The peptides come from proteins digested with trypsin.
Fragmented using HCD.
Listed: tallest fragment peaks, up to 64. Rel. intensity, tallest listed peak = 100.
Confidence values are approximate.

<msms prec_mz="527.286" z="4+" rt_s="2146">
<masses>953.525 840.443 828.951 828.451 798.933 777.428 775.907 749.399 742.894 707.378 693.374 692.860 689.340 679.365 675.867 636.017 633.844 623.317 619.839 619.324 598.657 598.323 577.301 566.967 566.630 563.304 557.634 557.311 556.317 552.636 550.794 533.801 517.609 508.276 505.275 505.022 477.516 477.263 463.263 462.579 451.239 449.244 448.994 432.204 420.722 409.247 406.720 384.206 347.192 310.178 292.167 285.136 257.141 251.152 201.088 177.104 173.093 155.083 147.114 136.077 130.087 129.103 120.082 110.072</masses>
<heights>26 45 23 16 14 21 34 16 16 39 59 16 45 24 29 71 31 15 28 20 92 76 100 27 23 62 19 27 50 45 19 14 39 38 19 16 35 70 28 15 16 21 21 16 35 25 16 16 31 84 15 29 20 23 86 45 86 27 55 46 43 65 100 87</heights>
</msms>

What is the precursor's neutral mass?
Mass (neutral) 2105.115 Da, computed as (m/z − 1.00728) × 4.

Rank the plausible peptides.
AELHSRPQPHIFHFVYK
Confidence: 0.99

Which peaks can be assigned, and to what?
120.082 = imm(F), 577.301 = b10++, 598.657 = y14+++ isotope, 110.072 = imm(H), 173.093 = a2, 201.088 = b2, 310.178 = y2, 598.323 = y14+++, 636.017 = y15+++, 477.263 = y15++++, 129.103 = y1-H2O, 693.374 = y5, 147.114 = y1, 556.317 = y4, 136.077 = imm(Y), 840.443 = y6, 552.636 = y13+++, 130.087 = y1-NH3, 707.378 = b12++, 517.609 = b13+++, 477.516 = y15++++ isotope, 775.907 = b13++, 633.844 = b11++, 347.192 = y5++, 285.136 = FH internal, 566.967 = b14+++ isotope, 953.525 = y7, 409.247 = y3, 251.152 = LH internal, 828.951 = y13++ isotope, 566.630 = b14+++, 448.994 = y14++++, 449.244 = y14++++ isotope, 257.141 = FH-CO internal, 828.451 = y13++, 451.239 = b8-H2O++, 384.206 = HFV internal, 432.204 = FHF internal, 292.167 = y2-H2O